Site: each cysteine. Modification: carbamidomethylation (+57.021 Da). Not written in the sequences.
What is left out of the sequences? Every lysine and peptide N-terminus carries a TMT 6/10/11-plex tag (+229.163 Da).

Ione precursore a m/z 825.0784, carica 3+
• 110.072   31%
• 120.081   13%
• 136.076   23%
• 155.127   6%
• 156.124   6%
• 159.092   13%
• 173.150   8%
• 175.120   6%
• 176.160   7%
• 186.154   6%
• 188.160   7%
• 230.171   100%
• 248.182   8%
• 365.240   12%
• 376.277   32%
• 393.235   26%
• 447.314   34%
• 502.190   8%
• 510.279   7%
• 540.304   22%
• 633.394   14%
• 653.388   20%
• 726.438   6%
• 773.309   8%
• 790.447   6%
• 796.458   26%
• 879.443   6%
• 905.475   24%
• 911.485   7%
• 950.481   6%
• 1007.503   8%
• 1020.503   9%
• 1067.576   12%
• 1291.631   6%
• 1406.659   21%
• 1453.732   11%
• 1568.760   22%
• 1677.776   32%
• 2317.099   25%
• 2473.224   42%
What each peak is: 110.072 H immonium; 120.081 F immonium; 136.076 Y immonium; 159.092 W immonium; 230.171 cleaved tag; 365.240 a1; 376.277 y1; 393.235 b1; 447.314 y2; 502.190 internal-DDRD; 540.304 b2; 633.394 y3; 653.388 b3; 790.447 b4; 796.458 y4; 905.475 b5; 911.485 y5; 1020.503 b6; 1067.576 y7; 1291.631 b8; 1406.659 b9; 1453.732 y10; 1568.760 y11; 1677.776 b12; 2473.224 precursor
Proposed peptides:
1. YFLHDDRDDGVDYWAK: almost certain
Chemical formula: C108[13C]8H163N25[15N]2O33
Share of listed intensity explained: 83%
Backbone bonds with an ion: 13 of 15
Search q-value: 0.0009
Protein: Bcl-2-associated transcription factor 1 (BCLAF1, Q9NYF8)
Position in protein: 846-861
Species: Homo sapiens
Measured neutral mass: 2472.213 Da
Order not shown by the fragments: R7-D8, G10-V11

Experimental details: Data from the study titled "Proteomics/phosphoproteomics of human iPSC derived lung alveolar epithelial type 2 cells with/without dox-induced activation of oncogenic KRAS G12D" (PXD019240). Origin (species): Homo sapiens. Conditions of this sample: strain: iPSC line with NKX2-1 GFP and SFTPC tdTomato reporters; material: iPSC-derived alveolar epithelial type 2 cells; genotype: doxycycline-inducible KRAS G12D in AAVS1; extract: whole proteome; tmt mix: doxycycline vs vehicle. The proteins had been digested by trypsin. Instrument of acquisition: Q Exactive HF-X. Fragment peaks have been charge-reduced to 1+ wherever their charge could be determined.